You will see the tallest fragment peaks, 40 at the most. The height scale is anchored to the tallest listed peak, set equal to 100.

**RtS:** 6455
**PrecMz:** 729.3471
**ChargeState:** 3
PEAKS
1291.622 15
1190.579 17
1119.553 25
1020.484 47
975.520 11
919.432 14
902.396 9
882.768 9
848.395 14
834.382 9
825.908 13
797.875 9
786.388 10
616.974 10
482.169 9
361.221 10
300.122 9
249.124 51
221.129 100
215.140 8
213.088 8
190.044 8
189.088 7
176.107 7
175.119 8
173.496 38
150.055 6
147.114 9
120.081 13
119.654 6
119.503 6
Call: TFLETSTDTAVTNEWEK[Carboxymethyl]R [0.75]
Labelled peaks: y1+ (175.119); y2+ (361.221); y6+ (919.432); y7+ (1020.484); y8+ (1119.553); y9+ (1190.579); y10+ (1291.622); y13++ (797.875); y14++ (848.395); b2+ (249.124); y6-NH3+ (902.396); a2+ (221.129); internal-TS (189.088); imm(F) (120.081)

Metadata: Organism(s): Homo sapiens. Recorded for this sample: material: immortalized podocytes, streptavidin pulldown; treatment: BioID bait Rac1; genotype: wild type. Digestion: trypsin. Data were collected on Orbitrap Fusion.